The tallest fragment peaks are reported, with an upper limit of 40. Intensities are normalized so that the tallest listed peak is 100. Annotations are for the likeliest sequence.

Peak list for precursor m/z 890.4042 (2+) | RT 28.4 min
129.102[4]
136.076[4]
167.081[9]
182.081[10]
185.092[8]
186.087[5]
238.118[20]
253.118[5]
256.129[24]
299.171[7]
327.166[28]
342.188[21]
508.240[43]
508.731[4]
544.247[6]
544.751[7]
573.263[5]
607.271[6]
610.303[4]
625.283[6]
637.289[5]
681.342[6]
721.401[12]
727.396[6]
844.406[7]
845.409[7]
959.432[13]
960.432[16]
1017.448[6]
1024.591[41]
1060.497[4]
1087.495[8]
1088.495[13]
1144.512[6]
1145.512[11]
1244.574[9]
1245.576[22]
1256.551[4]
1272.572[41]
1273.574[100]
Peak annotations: [(508.24, "y5"), (1272.57, "b13"), (327.17, "internal-PSAA"), (256.13, "internal-PSA"), (342.19, "b3"), (238.12, "internal-PSA-H2O"), (959.43, "b9"), (182.08, "y1"), (1244.57, "a13"), (1087.50, "b11"), (544.75, "b11++ M+1"), (844.41, "b8"), (1144.51, "b12"), (544.25, "b11++"), (681.34, "b7"), (186.09, "internal-GAG"), (253.12, "y2"), (508.73, "b10++"), (136.08, "immonium Y"), (610.30, "b6")]
Sequence: RGQPGNAYDGAGQPSAAY, 0.99
Theoretical neutral mass: 1778.7972 Da
Bond coverage: 11 of 17
Protein match: RNA-binding protein 14 (RBM14, Q96PK6)
Taxon: Homo sapiens
Observed mass: 1778.794 Da

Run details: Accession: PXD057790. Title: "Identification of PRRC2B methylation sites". Sample organism: Homo sapiens. Digestion enzyme: chymotrypsin. The instrument in this experiment was Q Exactive; ions were fragmented by HCD.